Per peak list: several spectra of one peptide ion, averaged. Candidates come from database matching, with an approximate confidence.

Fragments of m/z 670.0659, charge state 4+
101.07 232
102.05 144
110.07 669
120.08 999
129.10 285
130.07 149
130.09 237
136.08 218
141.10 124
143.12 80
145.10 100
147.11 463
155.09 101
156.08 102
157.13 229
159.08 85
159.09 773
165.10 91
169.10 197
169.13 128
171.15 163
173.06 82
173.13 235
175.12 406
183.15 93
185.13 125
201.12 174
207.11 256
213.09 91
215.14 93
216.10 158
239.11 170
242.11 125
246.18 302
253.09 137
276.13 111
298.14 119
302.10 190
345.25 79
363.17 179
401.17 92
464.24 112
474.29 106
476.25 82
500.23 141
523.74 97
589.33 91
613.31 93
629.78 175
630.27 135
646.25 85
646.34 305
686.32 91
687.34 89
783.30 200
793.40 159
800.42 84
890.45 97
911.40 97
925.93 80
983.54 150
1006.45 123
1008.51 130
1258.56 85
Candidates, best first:
1) ISFQIHTYEHDPAETN[+0.9840]FGDEVVK, probability 99%
PTMs: deamidation on N16 | Calculated monoisotopic mass: 2676.2344 Da | Cleavages seen: 9 of 22 | Protein's organism: Escherichia coli | Order not fixed by the main ion series: I1-S2, F3-Q4, I5-D11, P12-N16, G18-D19
Peak annotations:
101.07 Imm-Q
102.05 Imm-E
110.07 Imm-H
120.08 Imm-F
129.10 y1-18
130.09 y1-17
136.08 Imm-Y
147.11 y1
173.13 y3(2+)
201.12 b2
246.18 y2
298.14 internal-PAE
302.10 internal-GDE
345.25 y3
363.17 internal-SFQ
401.17 internal-GDEV
474.29 y4
476.25 b4
646.34 y6
686.32 b11(2+)
793.40 y7

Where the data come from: Organism(s): Escherichia coli. MS/MS fragmentation: HCD.